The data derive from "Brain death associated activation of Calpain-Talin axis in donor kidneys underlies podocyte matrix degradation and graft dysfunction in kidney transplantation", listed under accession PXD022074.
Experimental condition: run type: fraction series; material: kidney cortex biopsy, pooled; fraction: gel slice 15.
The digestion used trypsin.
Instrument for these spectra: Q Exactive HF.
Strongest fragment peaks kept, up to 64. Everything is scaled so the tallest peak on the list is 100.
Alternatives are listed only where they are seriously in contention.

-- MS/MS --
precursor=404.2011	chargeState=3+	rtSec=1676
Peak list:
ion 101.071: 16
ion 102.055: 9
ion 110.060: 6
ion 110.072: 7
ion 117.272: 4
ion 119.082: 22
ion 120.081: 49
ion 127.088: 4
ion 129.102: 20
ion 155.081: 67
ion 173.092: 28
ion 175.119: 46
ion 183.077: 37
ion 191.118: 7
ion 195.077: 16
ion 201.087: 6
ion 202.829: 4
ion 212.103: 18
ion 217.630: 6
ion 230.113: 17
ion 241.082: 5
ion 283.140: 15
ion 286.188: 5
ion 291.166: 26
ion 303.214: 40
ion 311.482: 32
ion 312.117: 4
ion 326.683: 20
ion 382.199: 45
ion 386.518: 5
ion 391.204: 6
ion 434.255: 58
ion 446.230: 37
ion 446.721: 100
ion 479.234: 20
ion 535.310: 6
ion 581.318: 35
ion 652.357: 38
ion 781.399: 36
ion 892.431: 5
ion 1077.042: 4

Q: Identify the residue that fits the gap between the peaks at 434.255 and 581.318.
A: Spacing 147.063 -> phenylalanine (F), residue mass 147.068.

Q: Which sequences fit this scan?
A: EATQEAFMKR (99%)

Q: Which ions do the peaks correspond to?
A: 101.071: Q immonium, 102.055: a_1, 120.081: F immonium, 173.092: a_2, 175.119: y_1, 183.077: b_2-H2O, 201.087: b_2, 212.103: internal TQ-H2O, 217.630: y_3^2, 230.113: internal TQ, 286.188: y_2-NH3, 291.166: y_4^2, 303.214: y_2, 326.683: y_5^2, 382.199: y_6-H2O^2, 391.204: y_6^2, 434.255: y_3, 446.230: y_7-H2O^2, 446.721: y_7-NH3^2, 581.318: y_4, 652.357: y_5, 781.399: y_6, 892.431: y_7-NH3

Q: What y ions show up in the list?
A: y1, y2, y3, y4, y5 and y6.

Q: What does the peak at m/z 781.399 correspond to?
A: m/z: 781.399 | Ion: y_6 | Description: the last 6 residues (EAFMKR), charge 1+

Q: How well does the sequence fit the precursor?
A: The theoretical value, m/z 404.2010, yields a relative error of +0.2 ppm.

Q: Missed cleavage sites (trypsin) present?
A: Missed after K9; count 1.